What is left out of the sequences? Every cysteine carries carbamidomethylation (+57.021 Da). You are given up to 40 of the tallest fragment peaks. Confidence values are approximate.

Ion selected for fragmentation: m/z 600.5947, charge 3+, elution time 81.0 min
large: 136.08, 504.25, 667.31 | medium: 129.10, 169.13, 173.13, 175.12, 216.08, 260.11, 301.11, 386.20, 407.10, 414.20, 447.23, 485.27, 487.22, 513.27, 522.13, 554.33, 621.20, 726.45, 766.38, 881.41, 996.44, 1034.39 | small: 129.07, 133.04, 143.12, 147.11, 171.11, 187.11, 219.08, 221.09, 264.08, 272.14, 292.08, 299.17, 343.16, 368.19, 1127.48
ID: AGDGIVCMDDVYGGTNR - very strong, 99%
PTMs: only the fixed ones | Mass error: +0.5 ppm | Cleavages seen: 12 of 16 | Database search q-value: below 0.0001 | Protein match: Cystathionine gamma-lyase (cth, A0A8C4GTD9) | Residues: 120-136 | Organism: Dicentrarchus labrax
Matched peaks:
- b2, 129.07
- imm(C(cam)), 133.04
- imm(Y), 136.08
- int GI-CO, 143.12
- int GI, 171.11
- y1, 175.12
- int YG, 221.09
- int VC, 260.11
- int CM-CO, 264.08
- y2-NH3, 272.14
- int CM, 292.08
- b4, 301.11
- int GDGI, 343.16
- a5, 386.20
- int CMD, 407.10
- b5, 414.20
- y4, 447.23
- a6, 485.27
- y5-NH3, 487.22
- y5, 504.25
- b6, 513.27
- int CMDD, 522.13
- y6, 667.31
- y7, 766.38
- y8, 881.41
- y9, 996.44
- b10, 1034.39
- y10, 1127.48

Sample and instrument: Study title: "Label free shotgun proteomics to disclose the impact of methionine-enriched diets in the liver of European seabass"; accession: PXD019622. Biological source: Dicentrarchus labrax. Sample details: material: liver; time: 85 days of feeding. The digestion used trypsin. Spectra were acquired on Q Exactive.